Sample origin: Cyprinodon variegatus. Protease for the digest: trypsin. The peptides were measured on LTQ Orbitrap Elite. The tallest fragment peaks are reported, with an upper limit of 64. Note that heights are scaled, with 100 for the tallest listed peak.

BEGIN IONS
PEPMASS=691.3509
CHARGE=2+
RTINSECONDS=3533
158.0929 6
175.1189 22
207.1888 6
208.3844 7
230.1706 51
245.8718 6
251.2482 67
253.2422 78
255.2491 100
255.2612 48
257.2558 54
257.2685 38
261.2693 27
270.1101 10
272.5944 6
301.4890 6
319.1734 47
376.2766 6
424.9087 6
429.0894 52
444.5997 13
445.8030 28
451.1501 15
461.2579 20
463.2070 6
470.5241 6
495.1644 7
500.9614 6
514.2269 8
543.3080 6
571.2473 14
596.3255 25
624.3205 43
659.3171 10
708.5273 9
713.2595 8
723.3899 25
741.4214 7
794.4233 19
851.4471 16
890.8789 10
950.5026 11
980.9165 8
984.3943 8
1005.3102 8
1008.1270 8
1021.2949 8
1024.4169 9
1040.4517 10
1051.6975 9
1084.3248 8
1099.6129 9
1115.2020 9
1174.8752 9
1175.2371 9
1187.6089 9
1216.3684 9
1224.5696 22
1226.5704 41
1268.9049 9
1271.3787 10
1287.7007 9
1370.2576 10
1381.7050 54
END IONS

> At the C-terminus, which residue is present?
R, arginine.

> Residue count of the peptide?
Its length is 12 residues.

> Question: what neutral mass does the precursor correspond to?
1380.687 Da, found by subtracting 1.00728 from the m/z and multiplying the difference by 2.

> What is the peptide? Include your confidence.
(tmt)-GSSYVAGPDGSR (0.99)

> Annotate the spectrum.
tag ion at 230.1706; y3 at 319.1734; b4 at 624.3205; a4 at 596.3255; b5 at 723.3899; y1 at 175.1189; b3 at 461.2579; b6 at 794.4233; b7 at 851.4471; y6-NH3 at 571.2473; y7 at 659.3171; y5-NH3 at 514.2269; y1-NH3 at 158.0929

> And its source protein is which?
Beta-ureidopropionase (A0A3Q2FY25), residues 314 to 325.

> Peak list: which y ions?
y1, y3 and y7.

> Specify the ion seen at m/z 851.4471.
Ion: b7. m/z: 851.4471. Corresponds to the first 7 residues (GSSYVAG), charge 1+.

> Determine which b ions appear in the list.
b3, b4, b5, b6 and b7.